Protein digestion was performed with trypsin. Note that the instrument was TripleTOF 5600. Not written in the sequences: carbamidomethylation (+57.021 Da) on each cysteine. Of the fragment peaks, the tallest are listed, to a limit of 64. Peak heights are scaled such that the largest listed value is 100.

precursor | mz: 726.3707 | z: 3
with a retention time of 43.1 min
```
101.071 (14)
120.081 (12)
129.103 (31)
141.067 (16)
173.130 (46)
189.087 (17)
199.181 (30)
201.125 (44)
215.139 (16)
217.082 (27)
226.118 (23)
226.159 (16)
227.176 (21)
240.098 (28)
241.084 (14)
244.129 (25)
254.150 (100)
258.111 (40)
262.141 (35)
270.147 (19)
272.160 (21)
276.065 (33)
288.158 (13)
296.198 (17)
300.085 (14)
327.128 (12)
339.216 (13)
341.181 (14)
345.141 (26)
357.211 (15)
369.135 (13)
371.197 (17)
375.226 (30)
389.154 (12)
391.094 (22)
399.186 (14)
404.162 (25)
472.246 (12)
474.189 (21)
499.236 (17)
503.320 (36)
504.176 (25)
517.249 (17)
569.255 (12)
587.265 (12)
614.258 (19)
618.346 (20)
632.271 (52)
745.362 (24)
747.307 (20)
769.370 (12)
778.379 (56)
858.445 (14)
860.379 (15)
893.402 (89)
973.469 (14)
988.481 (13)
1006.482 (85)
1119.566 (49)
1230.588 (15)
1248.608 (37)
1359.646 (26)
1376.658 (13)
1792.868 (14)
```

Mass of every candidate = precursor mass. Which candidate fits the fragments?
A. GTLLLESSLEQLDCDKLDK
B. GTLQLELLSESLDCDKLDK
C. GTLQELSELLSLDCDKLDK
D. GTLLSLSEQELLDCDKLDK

D, which is GTLLSLSEQELLDCDKLDK.

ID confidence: 0.99
Assigned peaks: 262.141 is y2 +DK, 375.226 is y3 +L, 503.320 is y4 +K, 618.346 is y5 +D, 778.379 is y6 +C, 893.402 is y7 +D, 1006.482 is y8 +L, 1119.566 is y9 +L, 1248.608 is y10 +E, 1376.658 is y11 +Q, 1792.868 is y15, 272.160 is b3 +GTL, 129.103 is y1-H2O, 244.129 is y2-H2O, 357.211 is y3-H2O, 988.481 is y8-H2O, 1230.588 is y10-H2O, 1359.646 is y11-NH3, 141.067 is b2-H2O, 254.150 is b3-H2O, 173.130 is int LS-CO, 189.087 is int SE-CO, 199.181 is int LL-CO, 201.125 is int LS, 215.139 is int TL, 217.082 is int SE, 227.176 is int LL, 240.098 is int EQ-H2O, 258.111 is int EQ, 270.147 is int SLS-H2O, 276.065 is int DC, 288.158 is int SLS, 327.128 is int SEQ-H2O, 345.141 is int SEQ, 391.094 is int DCD, 404.162 is int CDK, 504.176 is int LDCD, 101.071 is immonium Q